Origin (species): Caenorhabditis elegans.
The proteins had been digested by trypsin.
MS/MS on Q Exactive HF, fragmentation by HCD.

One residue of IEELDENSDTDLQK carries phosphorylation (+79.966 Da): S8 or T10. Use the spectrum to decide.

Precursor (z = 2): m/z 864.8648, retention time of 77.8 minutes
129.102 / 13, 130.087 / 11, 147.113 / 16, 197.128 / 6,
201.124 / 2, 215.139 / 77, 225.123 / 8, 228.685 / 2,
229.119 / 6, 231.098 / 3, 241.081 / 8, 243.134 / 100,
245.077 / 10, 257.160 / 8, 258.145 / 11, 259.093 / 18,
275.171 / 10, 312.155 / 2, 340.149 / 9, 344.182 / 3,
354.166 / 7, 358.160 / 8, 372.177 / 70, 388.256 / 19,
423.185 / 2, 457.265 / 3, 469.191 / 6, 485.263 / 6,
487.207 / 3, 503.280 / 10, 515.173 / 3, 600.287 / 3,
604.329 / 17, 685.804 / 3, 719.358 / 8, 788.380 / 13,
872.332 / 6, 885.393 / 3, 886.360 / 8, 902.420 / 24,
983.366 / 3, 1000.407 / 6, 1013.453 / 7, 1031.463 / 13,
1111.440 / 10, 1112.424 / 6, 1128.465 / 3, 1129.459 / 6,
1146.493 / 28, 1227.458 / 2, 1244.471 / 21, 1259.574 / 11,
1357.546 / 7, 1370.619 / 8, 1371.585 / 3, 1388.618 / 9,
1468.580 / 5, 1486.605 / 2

Result: site S8, IEELDENS[Phospho]DTDLQK. Checked against y5+ at 604.329 and y6+ at 719.358: S8 fits, no fit for T10.

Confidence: 99%
Peaks accounted for: 147.113 (y1+); 275.171 (y2+); 388.256 (y3+); 503.280 (y4+); 604.329 (y5+); 719.358 (y6+); 886.360 (y7+); 1000.407 (y8+); 1129.459 (y9+); 1244.471 (y10+); 1357.546 (y11+); 1486.605 (y12+); 243.134 (b2+); 372.177 (b3+); 485.263 (b4+); 600.287 (b5+); 129.102 (y1-H2O+); 130.087 (y1-NH3+); 257.160 (y2-H2O+); 258.145 (y2-NH3+); 788.380 (y7-H3PO4+); 902.420 (y8-H3PO4+); 983.366 (y8-NH3+); 1031.463 (y9-H3PO4+); 1111.440 (y9-H2O+); 1112.424 (y9-NH3+); 1146.493 (y10-H3PO4+); 1227.458 (y10-NH3+); 1259.574 (y11-H3PO4+); 1388.618 (y12-H3PO4+); 1468.580 (y12-H2O+); 225.123 (b2-H2O+); 354.166 (b3-H2O+); 1128.465 (b10-H3PO4+); 215.139 (a2+); 344.182 (a3+); 457.265 (a4+); 201.124 (LD-CO internal); 229.119 (LD internal); 231.098 (EE-CO internal); 241.081 (EE-H2O internal); 245.077 (DE internal); 259.093 (EE internal); 340.149 (ELD-H2O internal); 358.160 (ELD internal); 487.207 (EELD internal)